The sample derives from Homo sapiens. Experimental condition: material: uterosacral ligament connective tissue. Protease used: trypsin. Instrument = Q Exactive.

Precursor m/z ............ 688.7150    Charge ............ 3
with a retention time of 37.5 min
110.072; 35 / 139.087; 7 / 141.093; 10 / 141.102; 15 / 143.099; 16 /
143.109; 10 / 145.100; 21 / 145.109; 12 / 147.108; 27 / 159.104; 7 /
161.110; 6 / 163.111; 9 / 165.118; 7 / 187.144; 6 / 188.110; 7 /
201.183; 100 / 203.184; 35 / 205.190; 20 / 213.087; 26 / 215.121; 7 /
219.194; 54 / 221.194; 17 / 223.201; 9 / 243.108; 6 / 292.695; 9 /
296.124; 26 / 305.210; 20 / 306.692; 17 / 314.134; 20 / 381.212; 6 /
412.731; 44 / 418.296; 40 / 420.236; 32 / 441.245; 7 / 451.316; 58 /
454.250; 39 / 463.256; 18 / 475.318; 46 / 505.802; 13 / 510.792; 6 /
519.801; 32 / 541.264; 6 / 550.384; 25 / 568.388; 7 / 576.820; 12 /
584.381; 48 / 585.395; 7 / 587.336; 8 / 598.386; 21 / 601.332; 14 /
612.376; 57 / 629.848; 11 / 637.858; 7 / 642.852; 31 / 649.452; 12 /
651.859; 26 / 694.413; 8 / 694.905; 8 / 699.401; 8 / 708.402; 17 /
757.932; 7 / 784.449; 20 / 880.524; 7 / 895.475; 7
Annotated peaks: 451.316 (y1); 598.386 (y2); 784.449 (y4); 418.296 (b1); 475.318 (b2); 612.376 (b3); 306.692 (b3^2+); 412.731 (b5^2+); 463.256 (b6^2+); 519.801 (b7^2+); 576.820 (b8^2+); 895.475 (y5-NH3); 454.250 (b6-H2O^2+); 510.792 (b7-H2O^2+); 584.381 (a3); 296.124 (int(PDT-H2O)); 314.134 (int(PDT)); 541.264 (int(PDTLN)); 110.072 (imm. H); 305.210 (cleaved tag)
Putative peptide: [iTRAQ8plex]-LGHPDTLNQGEFK[iTRAQ8plex] (confidence 99%)
PTMs: an iTRAQ 8-plex tag on the N-terminus and an iTRAQ 8-plex tag on K13
Elemental formula: C78[13C]14H146N24[15N]2O27
Intensity explained: 45%
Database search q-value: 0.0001
Organism: Homo sapiens
Observed mass: 2063.123 Da
Order taken from the database: P4-D5, G10-E11